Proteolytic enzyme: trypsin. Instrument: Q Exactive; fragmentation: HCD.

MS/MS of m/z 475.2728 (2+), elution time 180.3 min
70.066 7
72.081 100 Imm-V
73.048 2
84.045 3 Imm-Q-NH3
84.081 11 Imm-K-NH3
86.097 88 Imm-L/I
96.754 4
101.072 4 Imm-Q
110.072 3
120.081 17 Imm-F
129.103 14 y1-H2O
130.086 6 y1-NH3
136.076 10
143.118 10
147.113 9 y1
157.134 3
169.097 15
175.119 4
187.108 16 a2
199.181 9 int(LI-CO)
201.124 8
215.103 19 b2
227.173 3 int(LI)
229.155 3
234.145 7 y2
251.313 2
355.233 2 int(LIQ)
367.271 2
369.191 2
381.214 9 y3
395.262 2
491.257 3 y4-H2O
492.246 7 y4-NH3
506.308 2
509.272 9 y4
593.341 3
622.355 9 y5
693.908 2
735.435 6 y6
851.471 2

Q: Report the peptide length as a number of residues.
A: Number of residues: 8.

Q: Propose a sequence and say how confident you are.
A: VDLIQFSK
ID confidence: 0.99
Other contenders: -